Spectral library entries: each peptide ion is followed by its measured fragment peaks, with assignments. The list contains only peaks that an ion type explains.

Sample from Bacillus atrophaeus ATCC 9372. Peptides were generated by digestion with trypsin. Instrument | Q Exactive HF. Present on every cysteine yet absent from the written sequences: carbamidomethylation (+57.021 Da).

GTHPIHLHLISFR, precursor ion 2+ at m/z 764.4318
110.071 49 H immonium
175.119 12 y1
201.122 9 int. IS
278.123 14 b3-H2O
296.135 41 b3
511.797 13 y8 2+
616.867 39 y10 2+
676.388 10 y11-H2O 2+
711.427 8 int. PIHLHL
755.419 21 p-H2O 2+
772.444 29 y6
885.523 16 y7
1022.586 35 y8
1232.723 100 y10
Chance of being right: 0.99

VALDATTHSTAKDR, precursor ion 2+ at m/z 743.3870
399.229 53 b4
601.789 64 y11 2+
658.329 100 y12 2+
677.358 60 y6
693.849 91 y13 2+
814.413 71 y7
915.455 56 y8
1016.497 63 y9
Chance of being right: 0.99

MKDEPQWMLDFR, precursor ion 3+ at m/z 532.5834
120.080 7 F immonium
158.092 2 y1-NH3
159.091 43 W immonium
175.118 8 y1
217.082 2 int. DE-CO
226.118 15 int. PQ
245.075 3 int. DE
260.141 4 b2
290.130 2 int. WM-CO
301.136 2 b5 2+
305.158 4 y2-NH3
318.126 2 int. WM
322.186 100 y2
357.156 2 b3-H2O
360.158 2 int. MLD
373.172 2 int. KDE
375.167 4 b3
412.196 5 int. PQW
425.698 2 y6-NH3 2+
437.213 17 y3
486.199 5 b4-H2O
504.210 11 b4
550.297 40 y4
583.252 2 b5-H2O
681.337 42 y5
712.298 2 b6-NH3
729.322 15 b6
867.415 32 y6
898.370 3 b7-NH3
915.396 9 b7
978.444 2 y7-NH3
Chance of being right: 0.98

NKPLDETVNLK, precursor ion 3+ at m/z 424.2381
88.040 46 D immonium
102.055 62 E immonium
129.102 92 y1-H2O
130.086 20 y1-NH3
147.112 53 y1
173.128 19 int. TV-CO
183.113 8 int. TV-H2O
183.149 38 int. PL-CO
200.139 23 int. NL-CO
201.123 13 int. TV
211.143 27 int. PL
214.119 32 int. VN
217.080 12 int. DE-CO
226.118 33 b2-NH3
228.134 10 int. NL
243.144 23 b2
245.075 11 int. DE
260.196 47 y2
315.164 30 int. TVN
326.170 40 int. PLD
356.228 9 y3-H2O
357.213 29 y3-NH3
374.238 100 y3
436.254 11 b4-NH3
453.280 11 b4
455.210 19 int. PLDE
473.307 96 y4
505.779 15 y9-H2O 2+
568.307 22 b5
574.356 74 y5
685.386 27 y6-H2O
697.346 9 b6
703.397 27 y6
800.407 16 y7-H2O
818.422 13 y7
913.493 9 y8-H2O
Chance of being right: 0.99